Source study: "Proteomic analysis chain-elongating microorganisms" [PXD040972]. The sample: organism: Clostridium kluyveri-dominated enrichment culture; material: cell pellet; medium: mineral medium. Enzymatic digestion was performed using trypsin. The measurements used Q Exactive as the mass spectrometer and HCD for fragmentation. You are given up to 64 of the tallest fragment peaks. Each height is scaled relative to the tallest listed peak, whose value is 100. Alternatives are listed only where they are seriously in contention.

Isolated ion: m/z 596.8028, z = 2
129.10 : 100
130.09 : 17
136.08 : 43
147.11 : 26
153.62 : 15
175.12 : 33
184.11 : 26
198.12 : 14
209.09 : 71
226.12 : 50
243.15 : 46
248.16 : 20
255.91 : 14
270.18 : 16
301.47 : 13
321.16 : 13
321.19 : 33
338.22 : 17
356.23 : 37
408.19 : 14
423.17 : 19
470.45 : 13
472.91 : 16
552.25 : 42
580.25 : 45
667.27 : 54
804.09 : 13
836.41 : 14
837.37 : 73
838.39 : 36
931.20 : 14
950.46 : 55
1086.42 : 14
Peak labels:
y1+ 147.11
y2+ 248.16
y3+ 408.19
y5+ 552.25
y6+ 667.27
y8+ 837.37
y9+ 950.46
b2+ 243.15
b3+ 356.23
y1-H2O+ 129.10
y1-NH3+ 130.09
b2-NH3+ 226.12
b3-H2O+ 338.22
Plausible peptides:
#1 NKLGLN(+0.98)GSC(+57.02)TK	0.99
Formula: C48H85N15O18S; Share of listed intensity explained: 54%; Backbone bonds with an ion: 7 of 10; Observed mass: 1191.591 Da; Order not shown by the fragments: N1-K2, G4-L5, G7-S8